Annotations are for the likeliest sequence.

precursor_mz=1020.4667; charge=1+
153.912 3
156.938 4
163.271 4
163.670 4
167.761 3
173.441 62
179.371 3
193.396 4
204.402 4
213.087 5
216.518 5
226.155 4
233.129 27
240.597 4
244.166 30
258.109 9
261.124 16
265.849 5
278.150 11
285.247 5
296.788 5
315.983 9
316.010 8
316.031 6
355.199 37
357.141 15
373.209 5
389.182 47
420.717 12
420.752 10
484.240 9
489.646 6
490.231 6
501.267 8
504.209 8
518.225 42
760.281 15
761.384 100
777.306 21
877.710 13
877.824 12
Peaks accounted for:
244.17  y2 +PK
373.21  y3 +E
501.27  y4 +Q
761.38  y6 +PY
357.14  b4
777.31  b7 +YQE
226.16  y2-H2O
355.20  y3-H2O
484.24  y4-NH3
760.28  b7-NH3
389.18  int. PYQ
504.21  int. DPYQ
518.23  int. PYQE
Proposed peptide: GSDPYQEPK
Probability correct: 0.99
Mods: none
Molecular formula: C44H65N11O17
Precursor mass error: +3.4 ppm
Bond coverage: 5 of 8
Organism: Homo sapiens

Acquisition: This sample is of Homo sapiens origin. Peptides analyzed as is, no protease digest. Spectra were acquired on Orbitrap Fusion.